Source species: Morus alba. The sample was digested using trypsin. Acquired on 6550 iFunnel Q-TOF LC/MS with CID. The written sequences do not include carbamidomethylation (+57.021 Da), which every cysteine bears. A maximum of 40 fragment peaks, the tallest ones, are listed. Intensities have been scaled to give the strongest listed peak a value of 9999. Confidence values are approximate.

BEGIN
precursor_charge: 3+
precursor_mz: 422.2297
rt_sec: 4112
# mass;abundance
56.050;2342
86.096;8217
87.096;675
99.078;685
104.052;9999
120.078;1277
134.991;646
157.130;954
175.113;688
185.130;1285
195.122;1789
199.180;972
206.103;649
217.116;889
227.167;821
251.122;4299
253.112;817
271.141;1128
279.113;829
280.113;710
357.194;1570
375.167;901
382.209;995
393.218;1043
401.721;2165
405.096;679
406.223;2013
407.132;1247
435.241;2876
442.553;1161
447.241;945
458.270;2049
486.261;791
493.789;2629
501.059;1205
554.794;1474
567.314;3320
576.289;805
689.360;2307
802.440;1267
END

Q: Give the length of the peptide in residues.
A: Its length is 10 residues.

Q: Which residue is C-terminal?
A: That is lysine (K).

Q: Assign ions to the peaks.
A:
86.096,Imm-L/I
104.052,Imm-M
120.078,Imm-F
185.130,int. AI
251.122,a2
279.113,b2
393.218,y6-17^2
401.721,y6^2
447.241,y3
458.270,y7^2
493.789,y8^2
567.314,y9^2
576.289,y4
689.360,y5
802.440,y6

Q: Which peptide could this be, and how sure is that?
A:
  MFAILLEHYK (prob. 0.99)